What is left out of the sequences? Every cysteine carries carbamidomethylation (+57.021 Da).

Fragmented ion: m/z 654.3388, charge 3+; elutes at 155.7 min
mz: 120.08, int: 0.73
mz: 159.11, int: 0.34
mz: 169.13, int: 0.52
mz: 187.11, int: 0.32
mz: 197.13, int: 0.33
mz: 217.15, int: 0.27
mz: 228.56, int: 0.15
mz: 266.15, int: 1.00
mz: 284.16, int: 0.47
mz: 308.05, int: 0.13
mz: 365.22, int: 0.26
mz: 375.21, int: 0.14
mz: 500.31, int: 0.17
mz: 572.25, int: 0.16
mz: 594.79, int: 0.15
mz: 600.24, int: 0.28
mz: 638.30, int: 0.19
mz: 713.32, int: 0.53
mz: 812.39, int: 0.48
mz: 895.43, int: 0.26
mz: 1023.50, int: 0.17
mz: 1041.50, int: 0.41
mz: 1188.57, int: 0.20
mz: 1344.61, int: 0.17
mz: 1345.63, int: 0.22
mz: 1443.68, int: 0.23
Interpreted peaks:
  217.15 y2 +VV
  500.31 y5 +PVS
  600.24 b5
  713.32 b6 +I
  812.39 b7 +V
  1041.50 b9 +TQ
  1188.57 b10 +F
  594.79 b10++
  638.30 b11++ +S
  895.43 b8-H2O
  1023.50 b9-H2O
  1344.61 b12-H2O
  1443.68 b13-H2O
  159.11 int SV-CO
  169.13 int VP-CO
  187.11 int SV
  197.13 int VP
  266.15 int SVP-H2O
  284.16 int SVP
  120.08 immonium F
Sequences that fit:
  DAFEHIVTQFSSVPVSVV: 0.90
Molecular formula: C90H137N21O28 | Calculated mass: 1959.9942 Da | Bond coverage: 8 of 17 | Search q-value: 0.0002 | From protein: Nicotinamide phosphoribosyltransferase (NAMPT, P43490) | Specificity: one end was not made by the enzyme | Order taken from the database: D1-H5, T8-Q9, S12-V13, P14-S16

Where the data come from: Material from Homo sapiens was analysed. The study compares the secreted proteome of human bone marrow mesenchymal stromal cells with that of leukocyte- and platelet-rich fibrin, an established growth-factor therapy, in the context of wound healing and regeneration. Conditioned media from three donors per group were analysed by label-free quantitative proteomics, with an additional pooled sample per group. Conditions of this sample: material: L-PRF conditioned medium; extract: conditioned medium, 3 kDa ultrafiltration. Enzymatic digestion was performed using trypsin. Fragmentation by HCD; spectra measured on LTQ Orbitrap Elite.